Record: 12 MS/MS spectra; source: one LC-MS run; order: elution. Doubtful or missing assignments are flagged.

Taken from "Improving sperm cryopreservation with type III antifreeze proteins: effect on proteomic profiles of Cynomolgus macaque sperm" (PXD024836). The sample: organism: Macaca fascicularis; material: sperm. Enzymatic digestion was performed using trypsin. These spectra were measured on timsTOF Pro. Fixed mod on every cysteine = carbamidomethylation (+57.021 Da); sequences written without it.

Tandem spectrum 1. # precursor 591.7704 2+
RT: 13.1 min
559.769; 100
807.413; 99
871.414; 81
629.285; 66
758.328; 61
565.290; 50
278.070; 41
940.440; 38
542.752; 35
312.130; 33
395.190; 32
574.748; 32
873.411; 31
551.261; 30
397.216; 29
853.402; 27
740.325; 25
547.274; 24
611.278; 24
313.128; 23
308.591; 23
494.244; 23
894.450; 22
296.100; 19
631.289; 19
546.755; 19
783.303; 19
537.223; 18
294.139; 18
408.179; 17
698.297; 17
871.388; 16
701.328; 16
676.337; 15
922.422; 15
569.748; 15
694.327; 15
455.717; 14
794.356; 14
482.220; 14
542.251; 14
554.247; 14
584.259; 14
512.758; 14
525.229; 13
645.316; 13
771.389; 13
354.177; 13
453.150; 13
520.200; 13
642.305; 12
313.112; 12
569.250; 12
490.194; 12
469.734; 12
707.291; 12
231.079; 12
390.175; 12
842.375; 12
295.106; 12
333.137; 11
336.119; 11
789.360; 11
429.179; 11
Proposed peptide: NQS(-h2o)LEFSTM(ox)K - 90%
Annotation:
559.769; 100 = p-64^2
807.413; 99 = y7-64
871.414; 81 = y7
629.285; 66 = y5
758.328; 61 = y6
565.290; 50 = y5-64
278.070; 41 = unknown
940.440; 38 = y8
542.752; 35 = unknown
312.130; 33 = b3
395.190; 32 = y3
574.748; 32 = unknown
873.411; 31 = unknown
551.261; 30 = unknown
397.216; 29 = unknown
853.402; 27 = y7-18
740.325; 25 = y6-18
547.274; 24 = unknown
611.278; 24 = y5-18
313.128; 23 = unknown
308.591; 23 = unknown
494.244; 23 = unknown
894.450; 22 = unknown
296.100; 19 = unknown
631.289; 19 = unknown
546.755; 19 = unknown
783.303; 19 = unknown
537.223; 18 = b5-17
294.139; 18 = y2
408.179; 17 = b4-17
698.297; 17 = unknown
871.388; 16 = b8-18
701.328; 16 = b6
676.337; 15 = unknown
922.422; 15 = y8-18
569.748; 15 = unknown
694.327; 15 = y6-64
455.717; 14 = unknown
794.356; 14 = unknown
482.220; 14 = y4
542.251; 14 = unknown
554.247; 14 = b5
584.259; 14 = unknown
512.758; 14 = unknown
525.229; 13 = unknown
645.316; 13 = unknown
771.389; 13 = unknown
354.177; 13 = unknown
453.150; 13 = unknown
520.200; 13 = unknown
642.305; 12 = unknown
313.112; 12 = unknown
569.250; 12 = unknown
490.194; 12 = unknown
469.734; 12 = unknown
707.291; 12 = unknown
231.079; 12 = unknown
390.175; 12 = unknown
842.375; 12 = unknown
295.106; 12 = b3-17
333.137; 11 = unknown
336.119; 11 = STM(ox) internal
789.360; 11 = unknown
429.179; 11 = unknown

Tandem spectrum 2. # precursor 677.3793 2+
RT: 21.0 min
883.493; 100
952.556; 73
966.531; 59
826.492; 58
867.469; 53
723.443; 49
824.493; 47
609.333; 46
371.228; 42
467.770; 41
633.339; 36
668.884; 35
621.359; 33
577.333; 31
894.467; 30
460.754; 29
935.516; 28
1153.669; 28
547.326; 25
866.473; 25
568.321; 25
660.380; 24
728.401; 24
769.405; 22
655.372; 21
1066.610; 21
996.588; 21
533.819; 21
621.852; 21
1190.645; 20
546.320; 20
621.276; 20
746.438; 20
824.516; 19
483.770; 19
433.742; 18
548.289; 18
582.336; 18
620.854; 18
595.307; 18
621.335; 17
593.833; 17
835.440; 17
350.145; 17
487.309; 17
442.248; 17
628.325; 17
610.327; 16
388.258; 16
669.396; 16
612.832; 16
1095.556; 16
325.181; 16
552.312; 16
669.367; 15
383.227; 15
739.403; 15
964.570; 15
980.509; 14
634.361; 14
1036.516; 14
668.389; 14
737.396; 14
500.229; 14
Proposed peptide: LSSLQ(deam)THVVQLK - 75%
Annotation:
883.493; 100 = unknown
952.556; 73 = unknown
966.531; 59 = b9
826.492; 58 = unknown
867.469; 53 = b8
723.443; 49 = y6
824.493; 47 = y7
609.333; 46 = unknown
371.228; 42 = y3-17
467.770; 41 = unknown
633.339; 36 = unknown
668.884; 35 = p-17^2
621.359; 33 = unknown
577.333; 31 = y10^2
894.467; 30 = unknown
460.754; 29 = unknown
935.516; 28 = y8-18
1153.669; 28 = y10
547.326; 25 = unknown
866.473; 25 = unknown
568.321; 25 = y10-18^2
660.380; 24 = unknown
728.401; 24 = unknown
769.405; 22 = unknown
655.372; 21 = unknown
1066.610; 21 = y9
996.588; 21 = unknown
533.819; 21 = y9^2
621.852; 21 = unknown
1190.645; 20 = b11-17
546.320; 20 = unknown
621.276; 20 = unknown
746.438; 20 = unknown
824.516; 19 = unknown
483.770; 19 = b9^2
433.742; 18 = unknown
548.289; 18 = unknown
582.336; 18 = unknown
620.854; 18 = y11^2
595.307; 18 = unknown
621.335; 17 = unknown
593.833; 17 = unknown
835.440; 17 = unknown
350.145; 17 = unknown
487.309; 17 = unknown
442.248; 17 = unknown
628.325; 17 = unknown
610.327; 16 = unknown
388.258; 16 = y3
669.396; 16 = unknown
612.832; 16 = unknown
1095.556; 16 = unknown
325.181; 16 = unknown
552.312; 16 = unknown
669.367; 15 = unknown
383.227; 15 = b4-18
739.403; 15 = unknown
964.570; 15 = unknown
980.509; 14 = unknown
634.361; 14 = unknown
1036.516; 14 = unknown
668.389; 14 = p-18^2
737.396; 14 = unknown
500.229; 14 = unknown

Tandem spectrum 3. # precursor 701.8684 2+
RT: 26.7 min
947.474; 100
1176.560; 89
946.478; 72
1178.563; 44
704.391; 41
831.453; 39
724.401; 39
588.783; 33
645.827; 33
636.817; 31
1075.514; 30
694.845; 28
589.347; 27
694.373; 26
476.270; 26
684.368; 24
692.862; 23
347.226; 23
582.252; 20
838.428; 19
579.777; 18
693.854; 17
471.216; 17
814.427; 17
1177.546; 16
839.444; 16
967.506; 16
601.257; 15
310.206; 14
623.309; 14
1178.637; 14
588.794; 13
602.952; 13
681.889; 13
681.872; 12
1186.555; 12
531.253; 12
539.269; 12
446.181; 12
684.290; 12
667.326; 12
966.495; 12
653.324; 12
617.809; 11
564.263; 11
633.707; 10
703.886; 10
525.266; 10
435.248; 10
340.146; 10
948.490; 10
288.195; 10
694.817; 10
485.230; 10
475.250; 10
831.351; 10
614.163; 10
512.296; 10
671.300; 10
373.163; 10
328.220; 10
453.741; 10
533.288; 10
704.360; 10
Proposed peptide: LLTEN(deam)QNLETVK - 98%
Annotation:
947.474; 100 = unknown
1176.560; 89 = y10
946.478; 72 = y8
1178.563; 44 = unknown
704.391; 41 = unknown
831.453; 39 = y7
724.401; 39 = unknown
588.783; 33 = unknown
645.827; 33 = unknown
636.817; 31 = y11-17^2
1075.514; 30 = y9
694.845; 28 = unknown
589.347; 27 = y5
694.373; 26 = unknown
476.270; 26 = y4
684.368; 24 = unknown
692.862; 23 = p-18^2
347.226; 23 = y3
582.252; 20 = unknown
838.428; 19 = unknown
579.777; 18 = y10-18^2
693.854; 17 = unknown
471.216; 17 = N(deam)QNL internal
814.427; 17 = y7-17
1177.546; 16 = unknown
839.444; 16 = unknown
967.506; 16 = unknown
601.257; 15 = unknown
310.206; 14 = b3-18
623.309; 14 = unknown
1178.637; 14 = unknown
588.794; 13 = y10^2
602.952; 13 = unknown
681.889; 13 = unknown
681.872; 12 = unknown
1186.555; 12 = unknown
531.253; 12 = unknown
539.269; 12 = unknown
446.181; 12 = unknown
684.290; 12 = unknown
667.326; 12 = unknown
966.495; 12 = unknown
653.324; 12 = unknown
617.809; 11 = unknown
564.263; 11 = unknown
633.707; 10 = unknown
703.886; 10 = unknown
525.266; 10 = unknown
435.248; 10 = unknown
340.146; 10 = unknown
948.490; 10 = unknown
288.195; 10 = unknown
694.817; 10 = unknown
485.230; 10 = QNLE internal
475.250; 10 = unknown
831.351; 10 = unknown
614.163; 10 = unknown
512.296; 10 = unknown
671.300; 10 = unknown
373.163; 10 = unknown
328.220; 10 = b3
453.741; 10 = unknown
533.288; 10 = unknown
704.360; 10 = unknown

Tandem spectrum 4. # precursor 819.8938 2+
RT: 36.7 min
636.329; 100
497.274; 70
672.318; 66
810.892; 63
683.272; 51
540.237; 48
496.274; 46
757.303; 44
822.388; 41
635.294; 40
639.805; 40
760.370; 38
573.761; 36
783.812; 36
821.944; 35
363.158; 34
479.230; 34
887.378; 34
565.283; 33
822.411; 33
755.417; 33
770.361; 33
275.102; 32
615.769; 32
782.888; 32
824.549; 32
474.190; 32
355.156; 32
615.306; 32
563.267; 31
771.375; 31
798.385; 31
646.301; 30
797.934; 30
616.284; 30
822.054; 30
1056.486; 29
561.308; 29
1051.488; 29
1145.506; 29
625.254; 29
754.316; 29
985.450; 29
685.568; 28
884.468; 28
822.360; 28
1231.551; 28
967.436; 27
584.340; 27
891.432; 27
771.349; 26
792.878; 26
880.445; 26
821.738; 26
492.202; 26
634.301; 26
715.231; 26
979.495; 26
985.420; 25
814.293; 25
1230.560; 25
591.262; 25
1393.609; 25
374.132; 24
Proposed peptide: (pyro)-EALLSSAVDHGSDEVK - 75%
Annotation:
636.329; 100 = b7-18
497.274; 70 = unknown
672.318; 66 = y13^2
810.892; 63 = p-18^2
683.272; 51 = unknown
540.237; 48 = unknown
496.274; 46 = b5
757.303; 44 = unknown
822.388; 41 = unknown
635.294; 40 = unknown
639.805; 40 = unknown
760.370; 38 = unknown
573.761; 36 = unknown
783.812; 36 = unknown
821.944; 35 = unknown
363.158; 34 = unknown
479.230; 34 = unknown
887.378; 34 = unknown
565.283; 33 = unknown
822.411; 33 = unknown
755.417; 33 = unknown
770.361; 33 = unknown
275.102; 32 = unknown
615.769; 32 = y12^2
782.888; 32 = unknown
824.549; 32 = unknown
474.190; 32 = unknown
355.156; 32 = unknown
615.306; 32 = unknown
563.267; 31 = y11-18^2
771.375; 31 = unknown
798.385; 31 = unknown
646.301; 30 = unknown
797.934; 30 = unknown
616.284; 30 = y6-18
822.054; 30 = unknown
1056.486; 29 = y10
561.308; 29 = unknown
1051.488; 29 = unknown
1145.506; 29 = unknown
625.254; 29 = unknown
754.316; 29 = unknown
985.450; 29 = y9
685.568; 28 = unknown
884.468; 28 = unknown
822.360; 28 = unknown
1231.551; 28 = unknown
967.436; 27 = y9-18
584.340; 27 = unknown
891.432; 27 = unknown
771.349; 26 = y7
792.878; 26 = unknown
880.445; 26 = unknown
821.738; 26 = unknown
492.202; 26 = unknown
634.301; 26 = y6
715.231; 26 = unknown
979.495; 26 = unknown
985.420; 25 = unknown
814.293; 25 = unknown
1230.560; 25 = y12
591.262; 25 = unknown
1393.609; 25 = b14
374.132; 24 = unknown

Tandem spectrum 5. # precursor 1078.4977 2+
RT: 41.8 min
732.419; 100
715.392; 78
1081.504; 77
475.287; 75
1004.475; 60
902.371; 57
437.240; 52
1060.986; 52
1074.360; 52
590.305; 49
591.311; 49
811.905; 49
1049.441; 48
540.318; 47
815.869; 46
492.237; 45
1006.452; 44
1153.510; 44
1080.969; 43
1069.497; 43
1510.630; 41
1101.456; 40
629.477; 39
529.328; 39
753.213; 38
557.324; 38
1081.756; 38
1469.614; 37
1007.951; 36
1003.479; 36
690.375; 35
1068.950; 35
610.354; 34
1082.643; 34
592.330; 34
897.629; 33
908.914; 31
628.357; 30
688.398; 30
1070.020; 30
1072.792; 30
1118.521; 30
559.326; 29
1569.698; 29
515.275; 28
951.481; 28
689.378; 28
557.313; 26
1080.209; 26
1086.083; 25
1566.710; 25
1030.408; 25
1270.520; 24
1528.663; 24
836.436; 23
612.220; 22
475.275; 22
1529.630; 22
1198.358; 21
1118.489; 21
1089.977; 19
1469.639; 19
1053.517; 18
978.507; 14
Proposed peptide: ALGTTLASCQDSDFVN(deam)SQIK - 90%
Annotation:
732.419; 100 = unknown
715.392; 78 = b8
1081.504; 77 = unknown
475.287; 75 = y4
1004.475; 60 = unknown
902.371; 57 = unknown
437.240; 52 = unknown
1060.986; 52 = unknown
1074.360; 52 = unknown
590.305; 49 = y5
591.311; 49 = unknown
811.905; 49 = unknown
1049.441; 48 = unknown
540.318; 47 = unknown
815.869; 46 = unknown
492.237; 45 = unknown
1006.452; 44 = unknown
1153.510; 44 = y10
1080.969; 43 = unknown
1069.497; 43 = p-18^2
1510.630; 41 = y13-18
1101.456; 40 = unknown
629.477; 39 = unknown
529.328; 39 = a6
753.213; 38 = unknown
557.324; 38 = b6
1081.756; 38 = unknown
1469.614; 37 = unknown
1007.951; 36 = unknown
1003.479; 36 = b10
690.375; 35 = unknown
1068.950; 35 = unknown
610.354; 34 = b7-18
1082.643; 34 = unknown
592.330; 34 = unknown
897.629; 33 = unknown
908.914; 31 = unknown
628.357; 30 = b7
688.398; 30 = unknown
1070.020; 30 = p-17^2
1072.792; 30 = unknown
1118.521; 30 = b11
559.326; 29 = unknown
1569.698; 29 = unknown
515.275; 28 = unknown
951.481; 28 = y8
689.378; 28 = y6
557.313; 26 = unknown
1080.209; 26 = unknown
1086.083; 25 = unknown
1566.710; 25 = b15
1030.408; 25 = unknown
1270.520; 24 = unknown
1528.663; 24 = y13
836.436; 23 = y7
612.220; 22 = unknown
475.275; 22 = unknown
1529.630; 22 = unknown
1198.358; 21 = unknown
1118.489; 21 = unknown
1089.977; 19 = unknown
1469.639; 19 = unknown
1053.517; 18 = unknown
978.507; 14 = unknown

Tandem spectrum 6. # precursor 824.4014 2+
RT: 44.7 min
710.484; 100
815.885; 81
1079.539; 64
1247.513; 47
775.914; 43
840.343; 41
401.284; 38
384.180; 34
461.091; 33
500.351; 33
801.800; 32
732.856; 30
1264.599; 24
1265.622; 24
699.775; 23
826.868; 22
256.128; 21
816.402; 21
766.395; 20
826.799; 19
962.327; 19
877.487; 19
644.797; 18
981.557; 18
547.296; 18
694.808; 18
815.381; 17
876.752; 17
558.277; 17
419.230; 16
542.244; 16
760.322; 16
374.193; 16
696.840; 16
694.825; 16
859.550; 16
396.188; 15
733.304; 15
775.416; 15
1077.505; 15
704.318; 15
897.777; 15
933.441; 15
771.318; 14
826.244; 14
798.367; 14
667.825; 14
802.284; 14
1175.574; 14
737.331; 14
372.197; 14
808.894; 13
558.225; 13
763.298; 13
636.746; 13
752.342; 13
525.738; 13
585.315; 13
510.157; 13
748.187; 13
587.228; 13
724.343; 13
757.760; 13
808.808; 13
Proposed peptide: SPAQGQSDS(ph)PIVLLR - 75%
Annotation:
710.484; 100 = y6
815.885; 81 = p-17^2
1079.539; 64 = y9
1247.513; 47 = b12
775.914; 43 = unknown
840.343; 41 = b9-98
401.284; 38 = y3
384.180; 34 = b4
461.091; 33 = unknown
500.351; 33 = y4
801.800; 32 = unknown
732.856; 30 = unknown
1264.599; 24 = unknown
1265.622; 24 = unknown
699.775; 23 = unknown
826.868; 22 = unknown
256.128; 21 = b3
816.402; 21 = unknown
766.395; 20 = unknown
826.799; 19 = unknown
962.327; 19 = unknown
877.487; 19 = y7
644.797; 18 = unknown
981.557; 18 = y9-98
547.296; 18 = unknown
694.808; 18 = unknown
815.381; 17 = unknown
876.752; 17 = unknown
558.277; 17 = unknown
419.230; 16 = unknown
542.244; 16 = unknown
760.322; 16 = unknown
374.193; 16 = unknown
696.840; 16 = y12^2
694.825; 16 = unknown
859.550; 16 = unknown
396.188; 15 = unknown
733.304; 15 = unknown
775.416; 15 = p-98^2
1077.505; 15 = unknown
704.318; 15 = unknown
897.777; 15 = unknown
933.441; 15 = unknown
771.318; 14 = b8
826.244; 14 = unknown
798.367; 14 = unknown
667.825; 14 = unknown
802.284; 14 = unknown
1175.574; 14 = unknown
737.331; 14 = unknown
372.197; 14 = unknown
808.894; 13 = unknown
558.225; 13 = unknown
763.298; 13 = unknown
636.746; 13 = unknown
752.342; 13 = unknown
525.738; 13 = unknown
585.315; 13 = unknown
510.157; 13 = unknown
748.187; 13 = unknown
587.228; 13 = unknown
724.343; 13 = unknown
757.760; 13 = unknown
808.808; 13 = unknown

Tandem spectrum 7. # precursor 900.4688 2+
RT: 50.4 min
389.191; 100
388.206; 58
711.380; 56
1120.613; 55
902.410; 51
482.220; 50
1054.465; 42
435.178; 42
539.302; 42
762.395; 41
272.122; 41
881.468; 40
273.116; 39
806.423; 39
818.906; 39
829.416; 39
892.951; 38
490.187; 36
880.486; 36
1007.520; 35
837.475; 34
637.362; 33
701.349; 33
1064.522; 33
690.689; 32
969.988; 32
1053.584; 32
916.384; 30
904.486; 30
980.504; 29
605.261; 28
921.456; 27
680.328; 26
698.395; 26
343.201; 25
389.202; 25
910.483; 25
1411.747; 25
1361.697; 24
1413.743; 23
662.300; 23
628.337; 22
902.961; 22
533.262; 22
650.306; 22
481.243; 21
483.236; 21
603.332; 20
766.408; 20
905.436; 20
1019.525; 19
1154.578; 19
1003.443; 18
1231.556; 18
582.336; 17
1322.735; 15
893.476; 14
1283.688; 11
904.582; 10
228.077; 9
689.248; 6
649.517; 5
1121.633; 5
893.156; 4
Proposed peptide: STTVQYAGLLHHLTMK - 75%
Annotation:
389.191; 100 = unknown
388.206; 58 = LHH internal
711.380; 56 = b13^2
1120.613; 55 = y10
902.410; 51 = unknown
482.220; 50 = unknown
1054.465; 42 = unknown
435.178; 42 = unknown
539.302; 42 = unknown
762.395; 41 = unknown
272.122; 41 = b3-18
881.468; 40 = unknown
273.116; 39 = unknown
806.423; 39 = y14^2
818.906; 39 = b15-17^2
829.416; 39 = unknown
892.951; 38 = unknown
490.187; 36 = unknown
880.486; 36 = unknown
1007.520; 35 = unknown
837.475; 34 = unknown
637.362; 33 = unknown
701.349; 33 = unknown
1064.522; 33 = unknown
690.689; 32 = unknown
969.988; 32 = unknown
1053.584; 32 = unknown
916.384; 30 = unknown
904.486; 30 = unknown
980.504; 29 = unknown
605.261; 28 = unknown
921.456; 27 = b9
680.328; 26 = b6
698.395; 26 = unknown
343.201; 25 = unknown
389.202; 25 = b4
910.483; 25 = unknown
1411.747; 25 = y12
1361.697; 24 = unknown
1413.743; 23 = unknown
662.300; 23 = unknown
628.337; 22 = unknown
902.961; 22 = unknown
533.262; 22 = unknown
650.306; 22 = unknown
481.243; 21 = unknown
483.236; 21 = HLTM internal
603.332; 20 = unknown
766.408; 20 = y6
905.436; 20 = unknown
1019.525; 19 = unknown
1154.578; 19 = b11-17
1003.443; 18 = unknown
1231.556; 18 = unknown
582.336; 17 = unknown
1322.735; 15 = unknown
893.476; 14 = unknown
1283.688; 11 = y11
904.582; 10 = unknown
228.077; 9 = unknown
689.248; 6 = unknown
649.517; 5 = unknown
1121.633; 5 = unknown
893.156; 4 = unknown

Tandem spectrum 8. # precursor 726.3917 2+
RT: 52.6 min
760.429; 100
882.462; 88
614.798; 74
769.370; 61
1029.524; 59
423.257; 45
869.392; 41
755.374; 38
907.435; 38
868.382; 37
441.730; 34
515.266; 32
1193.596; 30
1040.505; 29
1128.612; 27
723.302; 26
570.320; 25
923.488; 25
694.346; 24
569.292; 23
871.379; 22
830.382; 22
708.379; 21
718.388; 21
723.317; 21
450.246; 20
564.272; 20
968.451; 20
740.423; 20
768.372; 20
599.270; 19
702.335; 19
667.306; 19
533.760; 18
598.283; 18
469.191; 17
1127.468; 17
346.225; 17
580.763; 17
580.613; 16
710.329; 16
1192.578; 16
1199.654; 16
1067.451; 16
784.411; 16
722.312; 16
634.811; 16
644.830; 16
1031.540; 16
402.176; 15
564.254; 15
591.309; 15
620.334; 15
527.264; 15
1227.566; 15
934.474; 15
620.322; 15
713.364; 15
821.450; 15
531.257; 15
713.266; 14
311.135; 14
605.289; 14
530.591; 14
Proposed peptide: no peptide assigned

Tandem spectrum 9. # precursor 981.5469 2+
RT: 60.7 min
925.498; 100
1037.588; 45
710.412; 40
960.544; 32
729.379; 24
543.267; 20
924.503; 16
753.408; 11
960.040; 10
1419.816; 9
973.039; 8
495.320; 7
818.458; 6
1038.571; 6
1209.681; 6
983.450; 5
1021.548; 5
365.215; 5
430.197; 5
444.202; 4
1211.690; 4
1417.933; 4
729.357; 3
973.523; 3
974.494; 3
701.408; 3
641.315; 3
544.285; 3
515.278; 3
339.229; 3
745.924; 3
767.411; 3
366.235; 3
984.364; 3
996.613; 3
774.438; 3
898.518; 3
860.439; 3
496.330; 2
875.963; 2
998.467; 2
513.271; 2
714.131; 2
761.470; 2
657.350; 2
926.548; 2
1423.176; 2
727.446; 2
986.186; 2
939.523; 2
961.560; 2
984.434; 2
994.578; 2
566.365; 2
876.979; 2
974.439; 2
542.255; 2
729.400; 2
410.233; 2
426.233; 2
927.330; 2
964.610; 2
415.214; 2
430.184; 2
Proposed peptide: VLDSGAPIK(carb)IPVGPETLGR - 40%
Annotation:
925.498; 100 = y9
1037.588; 45 = b10
710.412; 40 = y13^2
960.544; 32 = unknown
729.379; 24 = y7
543.267; 20 = b6
924.503; 16 = b9
753.408; 11 = b8
960.040; 10 = unknown
1419.816; 9 = y13
973.039; 8 = unknown
495.320; 7 = PIK(carb)I internal
818.458; 6 = unknown
1038.571; 6 = y10
1209.681; 6 = y11
983.450; 5 = unknown
1021.548; 5 = y10-17
365.215; 5 = unknown
430.197; 5 = unknown
444.202; 4 = unknown
1211.690; 4 = unknown
1417.933; 4 = unknown
729.357; 3 = unknown
973.523; 3 = unknown
974.494; 3 = unknown
701.408; 3 = y13-18^2
641.315; 3 = unknown
544.285; 3 = unknown
515.278; 3 = a6
339.229; 3 = unknown
745.924; 3 = y14^2
767.411; 3 = unknown
366.235; 3 = unknown
984.364; 3 = unknown
996.613; 3 = unknown
774.438; 3 = y15^2
898.518; 3 = unknown
860.439; 3 = unknown
496.330; 2 = unknown
875.963; 2 = unknown
998.467; 2 = unknown
513.271; 2 = unknown
714.131; 2 = unknown
761.470; 2 = unknown
657.350; 2 = unknown
926.548; 2 = unknown
1423.176; 2 = unknown
727.446; 2 = unknown
986.186; 2 = unknown
939.523; 2 = unknown
961.560; 2 = unknown
984.434; 2 = unknown
994.578; 2 = unknown
566.365; 2 = unknown
876.979; 2 = unknown
974.439; 2 = unknown
542.255; 2 = unknown
729.400; 2 = unknown
410.233; 2 = unknown
426.233; 2 = unknown
927.330; 2 = unknown
964.610; 2 = unknown
415.214; 2 = b4
430.184; 2 = unknown

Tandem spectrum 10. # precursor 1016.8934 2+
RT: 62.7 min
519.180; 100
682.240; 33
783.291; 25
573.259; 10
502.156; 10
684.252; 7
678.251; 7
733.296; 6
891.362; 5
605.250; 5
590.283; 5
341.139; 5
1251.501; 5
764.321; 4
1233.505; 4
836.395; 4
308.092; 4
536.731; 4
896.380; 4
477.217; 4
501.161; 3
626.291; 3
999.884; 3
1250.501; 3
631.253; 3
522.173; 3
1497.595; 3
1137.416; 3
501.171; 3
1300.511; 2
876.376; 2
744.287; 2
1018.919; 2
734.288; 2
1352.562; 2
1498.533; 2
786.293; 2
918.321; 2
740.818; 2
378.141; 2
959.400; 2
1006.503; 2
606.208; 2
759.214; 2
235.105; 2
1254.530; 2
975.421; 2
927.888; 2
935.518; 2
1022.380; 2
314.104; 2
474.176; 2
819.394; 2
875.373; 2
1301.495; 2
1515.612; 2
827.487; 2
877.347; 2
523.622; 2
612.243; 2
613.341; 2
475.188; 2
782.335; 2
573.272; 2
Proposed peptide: DFNPVCGTDMITYPNEC - 99%
Annotation:
519.180; 100 = y4
682.240; 33 = y5
783.291; 25 = y6
573.259; 10 = unknown
502.156; 10 = y4-17
684.252; 7 = unknown
678.251; 7 = unknown
733.296; 6 = b6
891.362; 5 = b8
605.250; 5 = unknown
590.283; 5 = unknown
341.139; 5 = unknown
1251.501; 5 = b11 isotope
764.321; 4 = unknown
1233.505; 4 = b11-17
836.395; 4 = unknown
308.092; 4 = y2
536.731; 4 = unknown
896.380; 4 = y7
477.217; 4 = unknown
501.161; 3 = unknown
626.291; 3 = unknown
999.884; 3 = unknown
1250.501; 3 = b11
631.253; 3 = unknown
522.173; 3 = unknown
1497.595; 3 = b13-17
1137.416; 3 = b10
501.171; 3 = y4-18
1300.511; 2 = y11
876.376; 2 = unknown
744.287; 2 = unknown
1018.919; 2 = unknown
734.288; 2 = unknown
1352.562; 2 = unknown
1498.533; 2 = unknown
786.293; 2 = unknown
918.321; 2 = unknown
740.818; 2 = unknown
378.141; 2 = unknown
959.400; 2 = unknown
1006.503; 2 = unknown
606.208; 2 = unknown
759.214; 2 = unknown
235.105; 2 = a2
1254.530; 2 = unknown
975.421; 2 = unknown
927.888; 2 = unknown
935.518; 2 = unknown
1022.380; 2 = unknown
314.104; 2 = unknown
474.176; 2 = unknown
819.394; 2 = unknown
875.373; 2 = unknown
1301.495; 2 = unknown
1515.612; 2 = unknown
827.487; 2 = unknown
877.347; 2 = unknown
523.622; 2 = unknown
612.243; 2 = unknown
613.341; 2 = unknown
475.188; 2 = unknown
782.335; 2 = unknown
573.272; 2 = b5

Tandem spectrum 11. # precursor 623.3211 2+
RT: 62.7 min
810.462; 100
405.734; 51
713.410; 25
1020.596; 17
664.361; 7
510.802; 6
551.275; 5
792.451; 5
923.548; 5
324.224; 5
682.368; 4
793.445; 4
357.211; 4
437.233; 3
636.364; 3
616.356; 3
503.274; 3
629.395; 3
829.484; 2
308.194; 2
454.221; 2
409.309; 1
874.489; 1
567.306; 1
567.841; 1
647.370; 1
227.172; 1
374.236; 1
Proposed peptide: DLDCLLQQLK - 60%
Annotation:
810.462; 100 = unknown
405.734; 51 = unknown
713.410; 25 = unknown
1020.596; 17 = unknown
664.361; 7 = unknown
510.802; 6 = unknown
551.275; 5 = unknown
792.451; 5 = unknown
923.548; 5 = unknown
324.224; 5 = unknown
682.368; 4 = unknown
793.445; 4 = unknown
357.211; 4 = unknown
437.233; 3 = unknown
636.364; 3 = unknown
616.356; 3 = unknown
503.274; 3 = unknown
629.395; 3 = y5
829.484; 2 = unknown
308.194; 2 = unknown
454.221; 2 = unknown
409.309; 1 = unknown
874.489; 1 = unknown
567.306; 1 = unknown
567.841; 1 = unknown
647.370; 1 = unknown
227.172; 1 = unknown
374.236; 1 = unknown

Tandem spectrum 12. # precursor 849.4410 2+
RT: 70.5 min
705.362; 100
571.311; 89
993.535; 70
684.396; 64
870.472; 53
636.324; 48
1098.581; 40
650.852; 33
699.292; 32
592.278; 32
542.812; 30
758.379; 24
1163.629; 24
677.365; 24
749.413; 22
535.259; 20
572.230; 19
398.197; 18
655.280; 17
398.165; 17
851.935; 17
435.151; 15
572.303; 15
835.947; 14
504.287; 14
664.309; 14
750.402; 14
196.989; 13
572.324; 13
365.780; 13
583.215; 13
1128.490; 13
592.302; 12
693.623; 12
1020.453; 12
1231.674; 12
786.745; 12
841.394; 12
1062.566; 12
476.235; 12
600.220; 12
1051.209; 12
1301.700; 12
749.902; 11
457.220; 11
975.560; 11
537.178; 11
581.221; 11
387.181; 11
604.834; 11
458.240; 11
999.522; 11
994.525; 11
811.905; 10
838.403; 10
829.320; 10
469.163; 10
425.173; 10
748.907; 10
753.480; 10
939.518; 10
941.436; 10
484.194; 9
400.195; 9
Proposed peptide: SNPVHGLPFLPGTSFK - 80%
Annotation:
705.362; 100 = b7
571.311; 89 = b11-18^2
993.535; 70 = y9
684.396; 64 = unknown
870.472; 53 = unknown
636.324; 48 = y6
1098.581; 40 = unknown
650.852; 33 = y12^2
699.292; 32 = unknown
592.278; 32 = b6
542.812; 30 = unknown
758.379; 24 = unknown
1163.629; 24 = y11
677.365; 24 = a7
749.413; 22 = y7
535.259; 20 = b5
572.230; 19 = unknown
398.197; 18 = b4
655.280; 17 = unknown
398.165; 17 = unknown
851.935; 17 = unknown
435.151; 15 = unknown
572.303; 15 = unknown
835.947; 14 = unknown
504.287; 14 = PVHGL internal
664.309; 14 = unknown
750.402; 14 = unknown
196.989; 13 = unknown
572.324; 13 = unknown
365.780; 13 = unknown
583.215; 13 = unknown
1128.490; 13 = unknown
592.302; 12 = unknown
693.623; 12 = unknown
1020.453; 12 = unknown
1231.674; 12 = unknown
786.745; 12 = unknown
841.394; 12 = unknown
1062.566; 12 = b10
476.235; 12 = unknown
600.220; 12 = unknown
1051.209; 12 = unknown
1301.700; 12 = unknown
749.902; 11 = unknown
457.220; 11 = unknown
975.560; 11 = unknown
537.178; 11 = unknown
581.221; 11 = unknown
387.181; 11 = unknown
604.834; 11 = unknown
458.240; 11 = unknown
999.522; 11 = unknown
994.525; 11 = unknown
811.905; 10 = unknown
838.403; 10 = unknown
829.320; 10 = unknown
469.163; 10 = unknown
425.173; 10 = unknown
748.907; 10 = y14^2
753.480; 10 = unknown
939.518; 10 = unknown
941.436; 10 = unknown
484.194; 9 = unknown
400.195; 9 = unknown